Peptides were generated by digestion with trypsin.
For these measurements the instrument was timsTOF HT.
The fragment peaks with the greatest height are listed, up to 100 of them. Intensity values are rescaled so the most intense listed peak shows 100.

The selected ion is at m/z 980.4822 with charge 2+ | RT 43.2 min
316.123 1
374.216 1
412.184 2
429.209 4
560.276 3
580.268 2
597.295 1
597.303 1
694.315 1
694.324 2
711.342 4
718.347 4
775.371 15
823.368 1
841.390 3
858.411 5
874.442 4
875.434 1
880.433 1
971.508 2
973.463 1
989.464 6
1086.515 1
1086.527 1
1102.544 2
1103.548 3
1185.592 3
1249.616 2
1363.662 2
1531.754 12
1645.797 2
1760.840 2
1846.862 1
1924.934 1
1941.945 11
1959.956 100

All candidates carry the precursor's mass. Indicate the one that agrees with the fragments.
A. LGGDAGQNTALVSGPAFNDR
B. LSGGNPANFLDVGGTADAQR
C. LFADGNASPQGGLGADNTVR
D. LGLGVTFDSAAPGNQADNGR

Final answer: B, LSGGNPANFLDVGGTADAQR. b and y ion matches: 1 for A, 20 for B, 1 for C and 1 for D.

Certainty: 99%
Assignments: 1959.956 (p) | 775.371 (y8) | 1531.754 (y15) | 989.464 (y10) | 858.411 (b9) | 874.442 (y9) | 429.209 (b5) | 718.347 (y7) | 711.342 (b8) | 1103.548 (y11 iso1) | 841.390 (b9-NH3) | 1185.592 (b12) | 560.276 (y5) | 1363.662 (y13) | 1102.544 (y11) | 1249.616 (y12) | 1645.797 (y16) | 971.508 (b10) | 412.184 (b5-NH3) | 580.268 (b7-NH3) | 1846.862 (y19) | 374.216 (y3) | 597.303 (b7) | 880.433 (y18^2+) | 694.315 (b8-NH3) | 1086.527 (b11)